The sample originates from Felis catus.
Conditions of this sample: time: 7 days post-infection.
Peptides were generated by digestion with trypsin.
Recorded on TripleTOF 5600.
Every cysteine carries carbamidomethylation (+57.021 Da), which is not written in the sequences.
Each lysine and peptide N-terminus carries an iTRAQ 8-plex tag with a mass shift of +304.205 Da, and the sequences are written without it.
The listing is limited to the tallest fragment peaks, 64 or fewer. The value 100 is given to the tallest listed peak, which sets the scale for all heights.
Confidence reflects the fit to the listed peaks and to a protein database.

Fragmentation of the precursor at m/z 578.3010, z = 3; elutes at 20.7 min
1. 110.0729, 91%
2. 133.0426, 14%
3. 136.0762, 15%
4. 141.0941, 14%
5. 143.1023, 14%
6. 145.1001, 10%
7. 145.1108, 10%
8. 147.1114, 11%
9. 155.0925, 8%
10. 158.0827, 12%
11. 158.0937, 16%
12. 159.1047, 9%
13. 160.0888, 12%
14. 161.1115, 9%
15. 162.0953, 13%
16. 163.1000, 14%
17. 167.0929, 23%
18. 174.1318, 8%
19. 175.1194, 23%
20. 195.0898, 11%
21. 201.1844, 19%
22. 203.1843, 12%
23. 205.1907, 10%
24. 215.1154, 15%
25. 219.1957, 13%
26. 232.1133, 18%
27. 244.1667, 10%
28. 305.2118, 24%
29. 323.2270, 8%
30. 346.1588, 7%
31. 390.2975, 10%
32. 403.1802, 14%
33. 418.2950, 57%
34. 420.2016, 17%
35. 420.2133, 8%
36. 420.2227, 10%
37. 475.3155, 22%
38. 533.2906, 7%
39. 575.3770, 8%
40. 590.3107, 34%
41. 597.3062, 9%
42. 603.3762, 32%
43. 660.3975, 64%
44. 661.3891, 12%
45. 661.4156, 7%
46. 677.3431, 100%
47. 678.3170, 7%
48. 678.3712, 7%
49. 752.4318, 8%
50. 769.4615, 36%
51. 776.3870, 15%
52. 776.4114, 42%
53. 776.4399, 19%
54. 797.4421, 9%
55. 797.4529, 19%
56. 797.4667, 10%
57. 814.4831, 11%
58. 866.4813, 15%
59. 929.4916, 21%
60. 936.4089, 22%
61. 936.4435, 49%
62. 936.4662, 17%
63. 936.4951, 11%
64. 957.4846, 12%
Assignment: IGQGHCVSGIGMGR (99%)
PTMs: only the fixed ones
Elemental formula: C64[13C]7H121N24[15N]O21S2
Intensity explained: 61%
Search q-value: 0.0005
Protein match: Fibrillin 1 (FBN1, A0ABI7XLN5)
Protein positions: 2681-2694
Observed mass: 1731.881 Da
Order not shown by the fragments: G11-G13
Ion assignments: 110.0729 -> imm. H, 133.0426 -> imm. C(cam), 158.0937 -> y1-NH3, 175.1194 -> y1, 215.1154 -> y2-NH3, 305.2118 -> tag ion, 346.1588 -> y3-NH3, 390.2975 -> a1, 403.1802 -> y4-NH3, 418.2950 -> b1, 420.2016 -> y4, 475.3155 -> b2, 533.2906 -> y5, 575.3770 -> a3, 590.3107 -> y6, 603.3762 -> b3, 660.3975 -> b4, 677.3431 -> y7, 769.4615 -> a5, 776.4114 -> y8, 797.4529 -> b5, 929.4916 -> a6, 936.4435 -> y9, 957.4846 -> b6